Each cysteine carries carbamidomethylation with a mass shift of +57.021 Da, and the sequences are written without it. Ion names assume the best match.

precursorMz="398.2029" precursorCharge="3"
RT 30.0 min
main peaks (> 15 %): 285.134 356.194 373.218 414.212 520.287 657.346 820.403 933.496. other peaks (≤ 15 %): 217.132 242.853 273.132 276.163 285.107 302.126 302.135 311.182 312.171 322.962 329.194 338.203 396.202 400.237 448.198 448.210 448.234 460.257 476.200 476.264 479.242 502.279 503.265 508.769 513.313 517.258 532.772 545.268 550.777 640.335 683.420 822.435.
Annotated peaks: 520.287 is y4, 657.346 is y5, 373.218 is y3, 414.212 is int. LYH, 820.403 is y6, 285.134 is int. HF, 933.496 is y7, 356.194 is y3-NH3, 502.279 is y4-H2O, 503.265 is y4-NH3, 448.198 is int. YHF, 532.772 is y8^2, 276.163 is y2
Sequence: GAMLYHFPTR, probability 99%
PTMs: none
Chemical formula: C55H81N15O13S
Calculated mass: 1191.5859 Da
Bond coverage: 7 of 9
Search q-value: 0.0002
From protein: AcrR-family transcriptional regulator (CCNA_03453, A0A0H3CD48)
Protein positions: 50-59
Taxon: Caulobacter vibrioides
Observed mass: 1191.587 Da

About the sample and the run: The sample is from Caulobacter vibrioides NA1000. Experimental condition: strain: NA1000; medium: PYE. Proteins were cut into peptides with trypsin. Instrument | timsTOF Pro.